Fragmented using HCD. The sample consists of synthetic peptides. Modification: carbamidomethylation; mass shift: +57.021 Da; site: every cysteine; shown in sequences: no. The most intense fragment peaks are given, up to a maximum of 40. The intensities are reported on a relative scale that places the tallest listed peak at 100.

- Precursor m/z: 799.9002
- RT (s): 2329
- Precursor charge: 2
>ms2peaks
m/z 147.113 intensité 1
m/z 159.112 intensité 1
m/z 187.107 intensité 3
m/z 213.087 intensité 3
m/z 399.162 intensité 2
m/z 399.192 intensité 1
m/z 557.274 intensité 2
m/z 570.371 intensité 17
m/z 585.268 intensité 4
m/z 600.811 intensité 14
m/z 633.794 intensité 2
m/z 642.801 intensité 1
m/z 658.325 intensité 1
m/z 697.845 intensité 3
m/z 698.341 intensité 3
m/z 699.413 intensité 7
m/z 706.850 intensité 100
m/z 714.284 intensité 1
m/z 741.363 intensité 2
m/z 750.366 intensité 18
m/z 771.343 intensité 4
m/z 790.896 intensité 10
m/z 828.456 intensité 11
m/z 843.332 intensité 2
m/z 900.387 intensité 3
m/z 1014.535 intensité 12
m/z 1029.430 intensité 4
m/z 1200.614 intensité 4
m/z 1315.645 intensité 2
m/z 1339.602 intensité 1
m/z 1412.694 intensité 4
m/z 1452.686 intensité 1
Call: VSPDWWEEPGRLK
Certainty: firm, 99%
Other candidates: none
Elemental formula: C74H107N19O21 | Mass error: -1.9 ppm | Share of listed intensity explained: 97% | Order taken from the database: P9-R11
What each peak is: y1 (147.11); a2 (159.11); b2 (187.11); internal PD (213.09); a5 (557.27); y5 (570.37); b5 (585.27); y9++ (600.81); y10++ (658.33); y11-H2O++ (697.85); y11-NH3++ (698.34); y6 (699.41); y11++ (706.85); internal PDWWE (714.28); y12-H2O++ (741.36); y12++ (750.37); b6 (771.34); parent-H2O++ (790.90); y7 (828.46); internal PDWWEE (843.33); b7 (900.39); y8 (1014.54); b8 (1029.43); y9 (1200.61); y10 (1315.65); b11 (1339.60); y11 (1412.69); b12 (1452.69)